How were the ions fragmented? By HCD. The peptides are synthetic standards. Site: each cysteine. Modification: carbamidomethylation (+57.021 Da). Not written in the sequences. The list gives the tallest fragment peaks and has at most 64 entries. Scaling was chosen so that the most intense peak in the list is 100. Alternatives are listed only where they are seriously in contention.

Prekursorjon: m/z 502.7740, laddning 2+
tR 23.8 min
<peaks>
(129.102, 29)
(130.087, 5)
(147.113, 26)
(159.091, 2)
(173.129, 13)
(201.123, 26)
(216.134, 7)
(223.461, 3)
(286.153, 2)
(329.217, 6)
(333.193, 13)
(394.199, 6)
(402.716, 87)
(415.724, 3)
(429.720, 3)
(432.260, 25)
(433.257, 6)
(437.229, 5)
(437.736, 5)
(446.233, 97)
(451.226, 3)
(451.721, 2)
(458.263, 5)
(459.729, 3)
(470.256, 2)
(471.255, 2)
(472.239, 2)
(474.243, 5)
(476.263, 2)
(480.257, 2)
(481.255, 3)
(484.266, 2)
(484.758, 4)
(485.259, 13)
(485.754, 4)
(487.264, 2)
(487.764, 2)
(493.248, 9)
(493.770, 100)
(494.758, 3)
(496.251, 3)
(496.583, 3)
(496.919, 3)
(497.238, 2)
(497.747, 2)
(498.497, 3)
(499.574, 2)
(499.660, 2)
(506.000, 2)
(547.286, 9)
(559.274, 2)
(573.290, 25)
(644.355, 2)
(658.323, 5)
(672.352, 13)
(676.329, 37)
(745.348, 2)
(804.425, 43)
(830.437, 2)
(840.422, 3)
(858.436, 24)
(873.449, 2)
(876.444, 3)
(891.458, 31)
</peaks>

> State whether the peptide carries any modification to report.
No, there is none to report.

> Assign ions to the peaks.
  129.102 y1-H2O
  130.087 y1-NH3
  147.113 y1
  159.091 imm W
  173.129 a2
  201.123 b2
  216.134 int(SK)
  286.153 int(VW)
  329.217 b3
  333.193 y2
  394.199 y6-NH3(2+)
  402.716 y6(2+)
  429.720 b7(2+)
  432.260 y3
  437.229 y7-H2O(2+)
  446.233 y7(2+)
  458.263 b4
  472.239 int(KEDV)
  493.770 prec-H2O(2+)
  547.286 y4
  573.290 b5
  658.323 y5-H2O
  672.352 b6
  676.329 y5
  804.425 y6
  830.437 a7
  840.422 b7-H2O
  858.436 b7
  873.449 y7-H2O
  891.458 y7

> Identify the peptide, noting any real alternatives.
LSKEDVWK (secure, 99%)

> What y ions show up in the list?
y1, y2, y3, y4, y5, y6 and y7.

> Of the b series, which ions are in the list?
b2, b3, b4, b5, b6 and b7.